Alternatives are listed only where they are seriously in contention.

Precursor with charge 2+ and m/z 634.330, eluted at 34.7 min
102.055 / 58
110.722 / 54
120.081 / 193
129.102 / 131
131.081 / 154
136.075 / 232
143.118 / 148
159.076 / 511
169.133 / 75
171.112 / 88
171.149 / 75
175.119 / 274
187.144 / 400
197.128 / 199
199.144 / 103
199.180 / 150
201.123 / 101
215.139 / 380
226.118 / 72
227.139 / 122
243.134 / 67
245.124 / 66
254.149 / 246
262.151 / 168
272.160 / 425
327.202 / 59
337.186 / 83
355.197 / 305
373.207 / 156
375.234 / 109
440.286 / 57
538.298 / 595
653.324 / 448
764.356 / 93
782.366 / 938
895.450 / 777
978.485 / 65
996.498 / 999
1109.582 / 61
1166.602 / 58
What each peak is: 175.119 [y1]; 262.151 [y2]; 375.234 [y3]; 538.298 [y4]; 653.324 [y5]; 782.366 [y6]; 895.450 [y7]; 996.498 [y8]; 1109.582 [y9]; 1166.602 [y10]; 159.076 [b2]; 272.160 [b3]; 373.207 [b4]; 245.124 [y2-17]; 764.356 [y6-18]; 978.485 [y8-18]; 254.149 [b3-18]; 355.197 [b4-18]; 131.081 [a2]; 143.118 [int(GL-28)]; 171.112 [int(GL)]; 187.144 [int(LT-28)]; 197.128 [int(LT-18)]; 201.123 [int(LS)]; 215.139 [int(LT)]; 243.134 [int(LE)]; 102.055 [immonium E]; 136.075 [immonium Y]
Ranked matches: {"TGLTLEDYLSR": 0.99}
Molecular formula: C55H90N14O20
Theoretical neutral mass: 1266.6456 Da
Share of listed intensity explained: 87%
Bonds covered: 10 of 10
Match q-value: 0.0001
Taxon: Coprothermobacter proteolyticus
Precursor neutral mass: 1266.645 Da
Order taken from the database: none

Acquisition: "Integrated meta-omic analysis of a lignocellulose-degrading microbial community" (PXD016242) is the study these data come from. Experimental condition: organism: SEM1b microbial consortium (Ruminiclostridium thermocellum, Coprothermobacter proteolyticus, Methanothermobacter thermautotrophicus and others); material: cells from culture; medium: spruce cellulose medium; time: 13 h. Proteins were digested with trypsin. Mass spectrometer: Q Exactive. Fragmentation method: HCD.